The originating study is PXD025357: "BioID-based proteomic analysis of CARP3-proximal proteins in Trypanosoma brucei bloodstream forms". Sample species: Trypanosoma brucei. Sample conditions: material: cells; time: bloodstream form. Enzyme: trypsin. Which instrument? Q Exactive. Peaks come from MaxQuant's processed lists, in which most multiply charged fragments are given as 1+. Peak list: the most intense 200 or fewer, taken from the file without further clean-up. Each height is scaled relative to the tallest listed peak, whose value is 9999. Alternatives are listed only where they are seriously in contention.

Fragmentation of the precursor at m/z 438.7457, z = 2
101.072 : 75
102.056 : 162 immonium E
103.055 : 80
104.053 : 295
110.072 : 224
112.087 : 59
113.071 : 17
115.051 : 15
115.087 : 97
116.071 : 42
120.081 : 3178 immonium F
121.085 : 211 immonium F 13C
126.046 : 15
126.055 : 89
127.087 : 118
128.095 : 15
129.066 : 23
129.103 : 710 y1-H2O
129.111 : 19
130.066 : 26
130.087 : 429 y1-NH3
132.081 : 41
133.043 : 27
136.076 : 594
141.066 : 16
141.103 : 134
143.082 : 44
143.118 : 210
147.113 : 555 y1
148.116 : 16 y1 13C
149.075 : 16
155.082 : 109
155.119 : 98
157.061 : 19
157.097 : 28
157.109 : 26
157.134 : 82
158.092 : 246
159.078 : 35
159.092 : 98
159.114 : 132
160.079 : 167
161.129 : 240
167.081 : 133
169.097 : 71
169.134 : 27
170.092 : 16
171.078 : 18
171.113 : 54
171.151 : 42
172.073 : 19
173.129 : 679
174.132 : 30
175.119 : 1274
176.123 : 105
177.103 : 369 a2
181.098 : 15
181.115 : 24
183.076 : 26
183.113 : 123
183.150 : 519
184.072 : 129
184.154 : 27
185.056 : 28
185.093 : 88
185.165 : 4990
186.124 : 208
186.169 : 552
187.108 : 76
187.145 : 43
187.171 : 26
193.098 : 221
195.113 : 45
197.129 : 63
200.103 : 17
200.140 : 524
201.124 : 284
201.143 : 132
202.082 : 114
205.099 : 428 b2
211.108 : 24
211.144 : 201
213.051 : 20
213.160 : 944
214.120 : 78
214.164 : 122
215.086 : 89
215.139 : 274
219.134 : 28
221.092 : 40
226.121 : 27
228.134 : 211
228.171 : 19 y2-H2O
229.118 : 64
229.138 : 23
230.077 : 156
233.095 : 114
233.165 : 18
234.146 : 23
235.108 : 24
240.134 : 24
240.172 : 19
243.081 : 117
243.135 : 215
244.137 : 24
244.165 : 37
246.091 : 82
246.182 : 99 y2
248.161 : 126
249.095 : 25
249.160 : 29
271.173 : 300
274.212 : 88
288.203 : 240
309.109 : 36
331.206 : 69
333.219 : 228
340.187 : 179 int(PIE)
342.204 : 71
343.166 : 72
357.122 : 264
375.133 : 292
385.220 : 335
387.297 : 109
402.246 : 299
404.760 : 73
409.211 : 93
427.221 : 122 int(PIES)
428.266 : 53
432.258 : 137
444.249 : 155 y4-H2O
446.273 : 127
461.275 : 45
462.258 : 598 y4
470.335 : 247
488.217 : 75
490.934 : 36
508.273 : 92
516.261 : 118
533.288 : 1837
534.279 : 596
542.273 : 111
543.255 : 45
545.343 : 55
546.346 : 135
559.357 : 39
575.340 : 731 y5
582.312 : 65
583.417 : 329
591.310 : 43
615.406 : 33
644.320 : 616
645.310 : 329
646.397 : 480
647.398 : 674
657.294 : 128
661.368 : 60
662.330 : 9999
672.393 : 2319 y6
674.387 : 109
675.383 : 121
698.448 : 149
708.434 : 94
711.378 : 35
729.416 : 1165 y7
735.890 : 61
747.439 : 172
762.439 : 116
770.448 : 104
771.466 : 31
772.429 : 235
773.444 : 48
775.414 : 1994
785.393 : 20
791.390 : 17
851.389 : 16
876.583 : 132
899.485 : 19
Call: FGPIESVK
Probability correct: 0.99
Competing matches: none in contention
Mods: none; Chemical formula: C41H65N9O12; Calculated mass: 875.4753 Da; Error: +1.8 ppm; Bonds covered: 6 of 7; Residues whose order the peaks leave open: E5-S6